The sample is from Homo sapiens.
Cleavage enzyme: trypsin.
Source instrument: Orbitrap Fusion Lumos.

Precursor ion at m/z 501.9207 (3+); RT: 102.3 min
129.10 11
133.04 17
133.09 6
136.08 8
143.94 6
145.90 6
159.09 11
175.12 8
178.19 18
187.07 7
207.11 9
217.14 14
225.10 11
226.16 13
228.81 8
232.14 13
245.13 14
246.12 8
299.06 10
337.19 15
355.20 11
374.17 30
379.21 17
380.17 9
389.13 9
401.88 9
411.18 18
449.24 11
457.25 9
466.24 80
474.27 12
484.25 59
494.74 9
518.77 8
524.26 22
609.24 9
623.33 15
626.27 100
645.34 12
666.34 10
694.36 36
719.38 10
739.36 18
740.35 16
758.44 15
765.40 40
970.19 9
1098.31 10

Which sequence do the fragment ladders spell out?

Neutral mass 1502.740 Da (precursor m/z 501.9207, 3+).

y ions in order from the C-terminus, measured from water plus a proton (19.018):
y1 175.12: +156.10 = R
y2 232.14: +57.02 = G
y3 379.21: +147.07 = F
y4 466.24: +87.03 = S
y5 626.27: +160.03 = C(+57.02)
y6 739.36: +113.09 = L/I
What remains between the final y ion and the whole peptide (MH+)? 764.39 = a stretch that the mass alone does not identify

With a proton (1.007) as the starting point, the b ladder from the N-terminus reads:
b2 225.10: +224.09 = a gap, perhaps H + S
b3 411.18: +186.08 = W
b4 524.26: +113.08 = L/I
b5 623.33: +99.07 = V
b6 694.36: +71.03 = A
b7 765.40: +71.04 = A

What the steps support is [224.09 Da]WLVAALC[Carbamidomethyl]SFGR; they leave the rest open. Leu and Ile weigh the same, so both are written L.

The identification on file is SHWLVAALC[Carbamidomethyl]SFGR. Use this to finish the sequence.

- SH: calculated 224.091, observed 224.09
The peptide's calculated mass is 1502.745 Da.

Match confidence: 99%
What each peak is: imm. C(cam) (133.04), imm. W (159.09), y1 (175.12), b2 (225.10), y2 (232.14), y3 (379.21), b3 (411.18), y4 (466.24), b4 (524.26), y5-NH3 (609.24), b5 (623.33), y5 (626.27), b6 (694.36), y6 (739.36), b7 (765.40)